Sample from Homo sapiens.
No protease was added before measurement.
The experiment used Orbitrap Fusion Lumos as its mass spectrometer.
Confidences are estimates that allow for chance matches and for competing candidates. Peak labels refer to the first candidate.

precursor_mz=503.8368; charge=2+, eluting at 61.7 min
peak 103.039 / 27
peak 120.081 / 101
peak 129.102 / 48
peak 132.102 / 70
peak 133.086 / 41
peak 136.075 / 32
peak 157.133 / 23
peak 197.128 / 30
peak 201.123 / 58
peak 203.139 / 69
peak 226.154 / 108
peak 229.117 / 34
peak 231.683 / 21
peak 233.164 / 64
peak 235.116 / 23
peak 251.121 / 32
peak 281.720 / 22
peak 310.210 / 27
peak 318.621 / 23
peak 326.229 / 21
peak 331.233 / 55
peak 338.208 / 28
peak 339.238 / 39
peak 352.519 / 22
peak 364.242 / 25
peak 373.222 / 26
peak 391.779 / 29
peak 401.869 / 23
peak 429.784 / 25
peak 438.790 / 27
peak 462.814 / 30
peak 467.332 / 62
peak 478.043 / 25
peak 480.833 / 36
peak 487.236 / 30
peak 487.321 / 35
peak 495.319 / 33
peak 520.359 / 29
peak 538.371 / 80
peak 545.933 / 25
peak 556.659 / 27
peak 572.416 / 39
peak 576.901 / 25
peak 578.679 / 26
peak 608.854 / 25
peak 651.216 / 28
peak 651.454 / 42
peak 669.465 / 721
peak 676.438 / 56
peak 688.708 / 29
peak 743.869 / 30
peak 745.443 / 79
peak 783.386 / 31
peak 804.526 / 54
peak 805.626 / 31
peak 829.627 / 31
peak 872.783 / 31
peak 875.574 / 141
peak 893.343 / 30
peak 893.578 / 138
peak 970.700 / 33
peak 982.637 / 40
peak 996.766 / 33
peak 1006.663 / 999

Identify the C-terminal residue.
Leucine or isoleucine (L/I)

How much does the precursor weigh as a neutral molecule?
With 1.00728 as the proton mass, (m/z − 1.00728) × 2 = 1005.659 Da.

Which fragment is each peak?
ion	m/z
y1	132.102
a2	197.128
y2	203.139
a3	310.210
y3	331.233
b3	338.208
int. LPK	339.238
y7++	391.779
int. PKIK	467.332
precursor-NH3++	495.319
int. PKIKA	538.371
y5	572.416
y6	669.465
b6	676.438
b7	804.526
b8	875.574
precursor	1006.663

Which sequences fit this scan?
[Gln->pyro-Glu]-QILPKIKAI (0.99)

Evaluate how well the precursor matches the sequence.
Calc. m/z 503.8366, error +0.4 ppm.